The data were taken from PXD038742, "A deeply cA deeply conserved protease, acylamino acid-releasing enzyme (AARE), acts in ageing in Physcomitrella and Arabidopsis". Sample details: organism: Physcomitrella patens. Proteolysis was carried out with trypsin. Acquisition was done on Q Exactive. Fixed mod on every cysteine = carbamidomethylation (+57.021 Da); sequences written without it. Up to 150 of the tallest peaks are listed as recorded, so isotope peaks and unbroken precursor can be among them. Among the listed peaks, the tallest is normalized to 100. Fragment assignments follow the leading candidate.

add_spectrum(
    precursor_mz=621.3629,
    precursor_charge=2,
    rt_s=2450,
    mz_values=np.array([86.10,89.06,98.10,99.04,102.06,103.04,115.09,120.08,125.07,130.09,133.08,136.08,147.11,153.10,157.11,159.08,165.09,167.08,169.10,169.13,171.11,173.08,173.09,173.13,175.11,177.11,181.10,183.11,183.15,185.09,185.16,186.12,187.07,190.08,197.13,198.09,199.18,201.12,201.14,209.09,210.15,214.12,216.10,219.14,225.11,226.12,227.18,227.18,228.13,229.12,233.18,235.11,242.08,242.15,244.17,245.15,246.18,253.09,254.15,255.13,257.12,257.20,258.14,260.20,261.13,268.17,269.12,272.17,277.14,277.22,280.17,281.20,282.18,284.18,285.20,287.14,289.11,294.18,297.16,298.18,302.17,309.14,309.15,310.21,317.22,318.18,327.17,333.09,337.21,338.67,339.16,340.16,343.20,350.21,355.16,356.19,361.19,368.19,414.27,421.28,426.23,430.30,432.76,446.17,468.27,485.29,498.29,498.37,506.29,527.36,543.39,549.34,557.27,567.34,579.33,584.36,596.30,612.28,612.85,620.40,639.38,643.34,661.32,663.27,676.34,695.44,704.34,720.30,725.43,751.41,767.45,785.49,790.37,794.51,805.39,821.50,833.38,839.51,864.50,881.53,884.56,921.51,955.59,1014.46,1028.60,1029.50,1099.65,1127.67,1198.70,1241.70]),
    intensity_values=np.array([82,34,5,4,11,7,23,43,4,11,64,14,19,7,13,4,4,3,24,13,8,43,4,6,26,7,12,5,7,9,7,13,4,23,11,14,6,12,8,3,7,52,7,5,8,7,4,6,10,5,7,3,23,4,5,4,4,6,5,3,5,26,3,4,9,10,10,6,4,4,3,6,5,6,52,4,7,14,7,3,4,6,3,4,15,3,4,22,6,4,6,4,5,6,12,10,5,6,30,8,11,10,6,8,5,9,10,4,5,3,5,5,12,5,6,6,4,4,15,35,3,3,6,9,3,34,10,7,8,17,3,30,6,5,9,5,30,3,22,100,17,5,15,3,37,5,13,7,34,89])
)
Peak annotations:
86.10 → L/I immonium
115.09 → a2
125.07 → b2-H2O
130.09 → y1-NH3
147.11 → y1
260.20 → y2
269.12 → b4-H2O
287.14 → b4
317.22 → y3
340.16 → b5-H2O
430.30 → y4
543.39 → y5
612.85 → p-NH3(2+)
785.49 → y7
884.56 → y8
955.59 → y9
1099.65 → y11
Proposed peptide: AAGSAVNQLLGIK
Estimated confidence: confident, 99%
Elemental formula: C54H96N16O17; Monoisotopic mass: 1240.7139 Da; Mass error: -2.2 ppm; From protein: Chlorophyll synthase (PHYPA_017328, A0A2K1JLS3); Position in protein: 83-95; Observed mass: 1240.711 Da; Stretches of unproven order: G3-S4, N7-Q8